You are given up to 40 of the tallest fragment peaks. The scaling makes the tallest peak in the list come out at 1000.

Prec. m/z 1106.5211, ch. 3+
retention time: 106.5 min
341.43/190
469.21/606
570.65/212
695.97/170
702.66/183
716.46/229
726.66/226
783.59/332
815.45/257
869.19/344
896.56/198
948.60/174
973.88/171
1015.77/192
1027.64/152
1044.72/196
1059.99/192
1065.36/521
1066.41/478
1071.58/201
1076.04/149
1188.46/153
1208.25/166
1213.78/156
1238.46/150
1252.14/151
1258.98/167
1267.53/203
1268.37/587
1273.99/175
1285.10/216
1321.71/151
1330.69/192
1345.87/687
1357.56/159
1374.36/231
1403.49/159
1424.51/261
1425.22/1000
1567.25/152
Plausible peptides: {"SEEEGDIVSLKNYM(+15.99)N(+0.98)AQYFGEIGVGTPPQK": "35%", "SEEEGDIVSLKN(+0.98)YM(+15.99)NAQYFGEIGVGTPPQK": "30%", "SEEEGDIVSLKNYM(+15.99)NAQ(+0.98)YFGEIGVGTPPQK": "15%"}
Peaks accounted for, assuming the first:
469.21	y4+
570.65	y5+
726.66	y7+
783.59	y8+
896.56	y9+
1268.37	b22++
1345.87	b24++
1425.22	b26++

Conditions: Species listed for the study: Triticum aestivum and [Pennisetum] glaucum subsp. monodii. SDS/phenol protein extraction, SDS-PAGE pre-fractionation, in-gel trypsin digestion; 1 µg peptides on EASY-Spray C18 50 cm column, 90 min gradient, nESI-MS/MS on LTQ Orbitrap Elite, top-20 CID data-dependent acquisition; NSAF label-free quantification. Sample conditions: extract: total protein, SDS-PAGE pre-fractionated, in-gel tryptic digest. Digested with trypsin. Spectra were recorded on LTQ Orbitrap Elite using CID fragmentation. The fragment scans are low resolution (about ±0.5 m/z).